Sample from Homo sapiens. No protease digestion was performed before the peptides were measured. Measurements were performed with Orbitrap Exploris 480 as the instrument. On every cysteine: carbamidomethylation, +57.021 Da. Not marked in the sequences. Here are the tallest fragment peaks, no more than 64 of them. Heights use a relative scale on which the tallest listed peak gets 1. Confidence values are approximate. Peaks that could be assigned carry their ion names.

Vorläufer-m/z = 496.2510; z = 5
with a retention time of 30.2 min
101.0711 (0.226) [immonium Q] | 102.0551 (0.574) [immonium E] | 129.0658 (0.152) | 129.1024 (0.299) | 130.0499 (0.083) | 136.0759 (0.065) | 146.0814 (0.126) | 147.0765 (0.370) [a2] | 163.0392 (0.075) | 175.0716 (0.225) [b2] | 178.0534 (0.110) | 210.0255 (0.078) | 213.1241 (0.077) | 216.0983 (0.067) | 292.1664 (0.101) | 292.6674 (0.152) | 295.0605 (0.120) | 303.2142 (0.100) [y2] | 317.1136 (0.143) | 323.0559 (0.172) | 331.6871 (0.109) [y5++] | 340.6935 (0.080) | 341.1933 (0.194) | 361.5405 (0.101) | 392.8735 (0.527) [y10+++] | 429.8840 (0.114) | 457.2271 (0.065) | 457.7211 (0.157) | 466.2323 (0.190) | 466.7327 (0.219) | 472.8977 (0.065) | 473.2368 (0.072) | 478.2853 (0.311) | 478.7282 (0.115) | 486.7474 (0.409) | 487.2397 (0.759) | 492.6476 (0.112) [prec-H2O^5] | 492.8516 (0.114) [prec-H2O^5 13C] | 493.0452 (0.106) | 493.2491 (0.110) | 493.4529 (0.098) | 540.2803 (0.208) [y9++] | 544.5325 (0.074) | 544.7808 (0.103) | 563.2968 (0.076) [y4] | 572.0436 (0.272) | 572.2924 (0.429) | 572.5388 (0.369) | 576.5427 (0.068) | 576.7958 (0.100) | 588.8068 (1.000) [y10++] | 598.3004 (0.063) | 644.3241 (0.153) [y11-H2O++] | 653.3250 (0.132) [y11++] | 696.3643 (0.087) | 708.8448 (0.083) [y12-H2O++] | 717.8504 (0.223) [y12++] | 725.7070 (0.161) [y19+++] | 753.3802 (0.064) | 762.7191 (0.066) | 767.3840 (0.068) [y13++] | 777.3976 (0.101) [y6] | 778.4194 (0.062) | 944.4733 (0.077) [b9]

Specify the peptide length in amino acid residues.
The peptide has 22 residues.

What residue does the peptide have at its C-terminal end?
R, that is, arginine.

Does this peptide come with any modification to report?
Negative.

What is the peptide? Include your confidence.
SSQAELKEAVEEPSSKDVMEKR - 99%